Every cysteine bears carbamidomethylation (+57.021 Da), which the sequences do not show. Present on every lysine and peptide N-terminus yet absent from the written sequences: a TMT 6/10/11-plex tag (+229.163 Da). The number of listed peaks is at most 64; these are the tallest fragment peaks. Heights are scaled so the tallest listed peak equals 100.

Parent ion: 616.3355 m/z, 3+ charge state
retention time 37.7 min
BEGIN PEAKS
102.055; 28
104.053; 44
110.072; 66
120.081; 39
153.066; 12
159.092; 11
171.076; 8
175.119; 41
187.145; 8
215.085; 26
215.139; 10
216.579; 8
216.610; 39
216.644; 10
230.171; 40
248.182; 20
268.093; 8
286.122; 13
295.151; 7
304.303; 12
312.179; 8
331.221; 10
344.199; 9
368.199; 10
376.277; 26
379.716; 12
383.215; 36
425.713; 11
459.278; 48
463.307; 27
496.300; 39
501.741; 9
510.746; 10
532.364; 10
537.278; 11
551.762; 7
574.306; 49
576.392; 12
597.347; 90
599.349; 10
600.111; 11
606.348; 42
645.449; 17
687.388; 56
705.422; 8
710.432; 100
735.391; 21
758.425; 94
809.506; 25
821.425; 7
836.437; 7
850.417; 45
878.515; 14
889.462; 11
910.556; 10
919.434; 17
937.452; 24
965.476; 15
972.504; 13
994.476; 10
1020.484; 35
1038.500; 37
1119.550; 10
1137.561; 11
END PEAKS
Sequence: TQFEDSTVLTIAHR (almost certain)
Modifications: only the fixed ones
Elemental formula: C78[13C]4H132N21[15N]O26
Theoretical neutral mass: 1845.9788 Da
Precursor error: +3.2 ppm
Matched intensity: 55%
Backbone bonds with an ion: 13 of 13
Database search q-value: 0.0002
Measured neutral mass: 1845.985 Da
Annotation: 102.055: immonium E; 110.072: immonium H; 120.081: immonium F; 175.119: y1; 187.145: internal LT-CO; 215.139: internal LT; 230.171: intact tag; 295.151: y2-NH3; 312.179: y2; 331.221: b1; 383.215: y3; 459.278: b2; 496.300: y4; 597.347: y5; 606.348: b3; 710.432: y6; 735.391: b4; 809.506: y7; 850.417: b5; 910.556: y8; 919.434: b6-H2O; 937.452: b6; 1020.484: b7-H2O; 1038.500: b7; 1119.550: b8-H2O; 1137.561: b8

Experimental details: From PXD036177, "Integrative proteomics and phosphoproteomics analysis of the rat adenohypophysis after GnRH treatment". Species: Rattus norvegicus. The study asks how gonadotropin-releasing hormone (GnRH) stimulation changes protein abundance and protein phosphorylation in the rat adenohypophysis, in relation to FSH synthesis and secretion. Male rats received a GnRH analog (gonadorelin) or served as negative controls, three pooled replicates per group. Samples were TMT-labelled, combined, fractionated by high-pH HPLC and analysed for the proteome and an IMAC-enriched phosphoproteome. Sample conditions: material: adenohypophysis; multiplexed conditions: negative control and GnRH (gonadorelin) treated. Cleavage enzyme: trypsin. Precursors were fragmented using HCD; instrument: Q Exactive HF.